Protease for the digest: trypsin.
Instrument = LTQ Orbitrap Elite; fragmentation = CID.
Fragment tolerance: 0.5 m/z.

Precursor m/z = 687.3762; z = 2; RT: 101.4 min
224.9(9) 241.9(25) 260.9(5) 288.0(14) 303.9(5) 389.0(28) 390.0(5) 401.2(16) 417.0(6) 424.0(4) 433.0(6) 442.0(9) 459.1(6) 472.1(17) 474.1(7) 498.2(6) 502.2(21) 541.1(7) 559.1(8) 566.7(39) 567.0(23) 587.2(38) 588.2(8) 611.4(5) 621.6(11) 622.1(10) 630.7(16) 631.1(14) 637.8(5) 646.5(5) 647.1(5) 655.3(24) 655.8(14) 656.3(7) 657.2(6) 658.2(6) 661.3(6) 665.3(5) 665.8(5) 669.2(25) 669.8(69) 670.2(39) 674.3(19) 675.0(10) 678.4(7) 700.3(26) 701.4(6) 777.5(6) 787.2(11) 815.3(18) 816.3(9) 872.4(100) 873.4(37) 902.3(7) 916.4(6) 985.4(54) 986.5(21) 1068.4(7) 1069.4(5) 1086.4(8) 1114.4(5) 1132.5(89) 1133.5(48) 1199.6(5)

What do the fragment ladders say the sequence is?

The precursor ion at m/z 687.3762 carries charge 2+, so its neutral mass is 1372.738 Da.

With water plus a proton (19.018) as the starting point, the y ladder from the C-terminus reads:
y2 288.0: +269.0 = possibly L/I + R (order not shown)
y3 401.2: +113.2 = L/I
y4 472.1: +70.9 = A
y5 587.2: +115.1 = D
y6 700.3: +113.1 = L/I
y7 815.3: +115.0 = D
y8 872.4: +57.1 = G
y9 985.4: +113.0 = L/I
y10 1132.5: +147.1 = possibly F, or M(+15.99)
From the final y ion to the full peptide (MH+): 241.2 = possibly K/Q + L/I (order not shown)

b ladder (N-terminus first), start = proton (1.007):
b2 241.9: +240.9 = possibly K/Q + L/I (order not shown)
b3 389.0: +147.1 = possibly F, or M(+15.99)
b4 502.2: +113.2 = L/I
b5 559.1: +56.9 = G
b6 674.3: +115.2 = D
b7 787.2: +112.9 = L/I
b8 902.3: +115.1 = D
b10 1086.4: +184.1 = possibly A + L/I, or P + S (order not shown)
b11 1199.6: +113.2 = L/I
Step from the last b ion to MH+ less water: 156.1 = R

Putting the steps together: {240.9}{147.1}LGDLDALLR. This is not a full sequence. Any L could be I.

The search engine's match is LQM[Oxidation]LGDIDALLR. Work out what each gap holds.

240.9: LQ, 241.143 by calculation
147.1: M[Oxidation], 147.035 by calculation
The peptide's calculated mass is 1372.738 Da.

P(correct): 99%
Matched peaks: 224.9 (b2-NH3), 241.9 (b2), 288.0 (y2), 389.0 (b3), 390.0 (b3 isotope), 401.2 (y3), 472.1 (y4), 474.1 (a4), 502.2 (b4), 541.1 (b5-H2O), 559.1 (b5), 566.7 (y10++), 587.2 (y5), 588.2 (y5 isotope), 630.7 (y11++), 674.3 (b6), 678.4 (p-H2O++), 700.3 (y6), 701.4 (y6 isotope), 787.2 (b7), 815.3 (y7), 816.3 (y7 isotope), 872.4 (y8), 873.4 (y8 isotope), 902.3 (b8), 985.4 (y9), 986.5 (y9 isotope), 1068.4 (b10-H2O), 1086.4 (b10), 1114.4 (y10-H2O), 1132.5 (y10), 1133.5 (y10 isotope), 1199.6 (b11)